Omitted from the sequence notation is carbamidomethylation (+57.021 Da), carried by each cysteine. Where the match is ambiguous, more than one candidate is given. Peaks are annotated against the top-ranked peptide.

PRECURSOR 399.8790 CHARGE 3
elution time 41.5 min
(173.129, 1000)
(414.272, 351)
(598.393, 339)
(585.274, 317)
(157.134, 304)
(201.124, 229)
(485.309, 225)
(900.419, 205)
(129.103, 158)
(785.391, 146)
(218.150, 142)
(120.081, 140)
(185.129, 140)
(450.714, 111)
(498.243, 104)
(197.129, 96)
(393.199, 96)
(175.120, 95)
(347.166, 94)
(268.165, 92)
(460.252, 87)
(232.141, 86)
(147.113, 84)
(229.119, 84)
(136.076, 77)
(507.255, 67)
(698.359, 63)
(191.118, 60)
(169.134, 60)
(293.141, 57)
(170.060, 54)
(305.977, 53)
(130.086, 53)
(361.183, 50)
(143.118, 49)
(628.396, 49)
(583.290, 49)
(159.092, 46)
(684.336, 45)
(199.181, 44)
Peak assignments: 175.120: y1+ +R, 232.141: y2+ +G, 361.183: y3+ +E, 498.243: y4+ +H, 585.274: y5+ +S, 293.141: y5++, 698.359: y6+ +L, 785.391: y7+ +S, 393.199: y7++, 900.419: y8+ +D, 450.714: y8++, 507.255: y9++ +L, 185.129: b2+ +LA, 157.134: a2+
Best match: LALDSLSHEGR
Match confidence: firm
Formula: C50H84N16O18 | Theoretical neutral mass: 1196.6149 Da | Precursor error: +0.2 ppm | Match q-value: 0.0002 | From protein: Transcriptional regulator, GntR family (CD630_28140, Q183Q3) | Location: 165-175 | Protein's organism: Clostridioides difficile | Measured neutral mass: 1196.615 Da

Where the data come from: Derived from Clostridioides difficile 630. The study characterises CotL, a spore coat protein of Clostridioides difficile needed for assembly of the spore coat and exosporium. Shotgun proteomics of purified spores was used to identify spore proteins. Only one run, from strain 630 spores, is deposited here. Experimental condition: strain: 630; material: spores; extract: total spore proteins, urea 8 M. Proteins were subjected to digestion with trypsin. Acquisition details: instrument Q Exactive HF, fragmentation HCD.